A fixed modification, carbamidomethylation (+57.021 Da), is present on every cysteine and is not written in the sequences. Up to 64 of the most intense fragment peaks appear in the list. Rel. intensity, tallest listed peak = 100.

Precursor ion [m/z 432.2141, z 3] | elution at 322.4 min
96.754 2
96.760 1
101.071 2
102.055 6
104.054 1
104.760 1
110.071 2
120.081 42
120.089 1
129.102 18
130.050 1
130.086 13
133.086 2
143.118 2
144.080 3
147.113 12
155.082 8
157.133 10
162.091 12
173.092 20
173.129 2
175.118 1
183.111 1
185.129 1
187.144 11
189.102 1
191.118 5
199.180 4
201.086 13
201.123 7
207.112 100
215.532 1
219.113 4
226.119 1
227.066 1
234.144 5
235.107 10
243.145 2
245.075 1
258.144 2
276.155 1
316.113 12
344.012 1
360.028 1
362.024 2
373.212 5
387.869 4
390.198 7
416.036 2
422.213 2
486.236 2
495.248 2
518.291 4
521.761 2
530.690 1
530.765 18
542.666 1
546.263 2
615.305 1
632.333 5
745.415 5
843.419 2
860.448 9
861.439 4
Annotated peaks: y1 147.113; y2 276.155; y3 390.198; y4 518.291; y5 632.333; y6 745.415; y6(2+) 373.212; y7 860.448; y8(2+) 495.248; y9(2+) 530.765; b2 235.107; y1-H2O 129.102; y1-NH3 130.086; y2-H2O 258.144; y5-NH3 615.305; y7-NH3 843.419; y7-NH3(2+) 422.213; y8-H2O(2+) 486.236; y9-H2O(2+) 521.761; a2 207.112; AE-CO internal 173.092; FA-CO internal 191.118; AE internal 201.086; FA internal 219.113; ED-H2O internal 227.066; NK internal 243.145; ED internal 245.075; AED internal 316.113; immonium E 102.055; immonium F 120.081
Best hit: SFAEDINKNEK
Confidence in the match: 99%
Not ruled out: none
Modified residues: none
Molecular formula: C55H87N15O21
Error: +0.3 ppm
Explained intensity: 76%
Bond coverage: 9 of 10
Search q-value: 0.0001
Precursor neutral mass: 1293.620 Da
Order not shown by the fragments: S1-F2

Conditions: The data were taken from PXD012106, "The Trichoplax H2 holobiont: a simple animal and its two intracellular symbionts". Source organism: Trichoplax sp. H2. Experimental condition: material: whole animals. The protease here was trypsin. Mass spectrometer: Q Exactive. Fragmentation method: HCD.